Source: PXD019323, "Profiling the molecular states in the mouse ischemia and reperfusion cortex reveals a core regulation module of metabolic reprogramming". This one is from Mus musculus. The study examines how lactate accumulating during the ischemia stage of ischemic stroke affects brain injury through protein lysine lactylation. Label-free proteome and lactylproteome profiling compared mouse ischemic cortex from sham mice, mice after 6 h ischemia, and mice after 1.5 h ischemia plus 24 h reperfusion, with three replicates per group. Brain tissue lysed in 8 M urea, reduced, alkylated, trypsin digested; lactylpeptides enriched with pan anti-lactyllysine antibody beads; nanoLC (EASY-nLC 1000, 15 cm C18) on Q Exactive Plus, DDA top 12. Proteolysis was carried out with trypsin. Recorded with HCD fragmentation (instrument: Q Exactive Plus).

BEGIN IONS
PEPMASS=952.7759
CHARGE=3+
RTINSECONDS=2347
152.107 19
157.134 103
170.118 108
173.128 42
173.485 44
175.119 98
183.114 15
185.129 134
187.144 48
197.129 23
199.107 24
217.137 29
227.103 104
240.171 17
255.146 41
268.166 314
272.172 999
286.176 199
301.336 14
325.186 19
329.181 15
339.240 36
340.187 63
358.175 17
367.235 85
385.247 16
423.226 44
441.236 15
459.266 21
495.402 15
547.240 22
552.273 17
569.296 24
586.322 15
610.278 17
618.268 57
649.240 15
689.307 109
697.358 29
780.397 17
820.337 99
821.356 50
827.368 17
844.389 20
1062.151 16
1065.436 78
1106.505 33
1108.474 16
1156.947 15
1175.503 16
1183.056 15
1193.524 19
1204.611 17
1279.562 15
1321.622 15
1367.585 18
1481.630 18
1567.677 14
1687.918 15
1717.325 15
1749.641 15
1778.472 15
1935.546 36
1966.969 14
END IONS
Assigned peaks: 175.119 y1, 272.172 y2, 618.268 y5, 689.307 y6, 820.337 y7, 1065.436 y9, 1279.562 y10, 1481.630 y12, 185.129 b2, 286.176 b3, 385.247 b4, 255.146 y2-17, 268.166 b3-18, 367.235 b4-18, 157.134 a2, 197.129 int VP, 199.107 int PE-28, 227.103 int PE, 329.181 int K(+86.04)N, 340.187 int PEL, 358.175 int TQQ, 441.236 int PELT, 569.296 int PELTQ, 697.358 int PELTQQ
Ranking:
1. ALTVPELTQQM(+15.99)FDSK(+86.04)NMMAAC(+57.02)DPR (80%)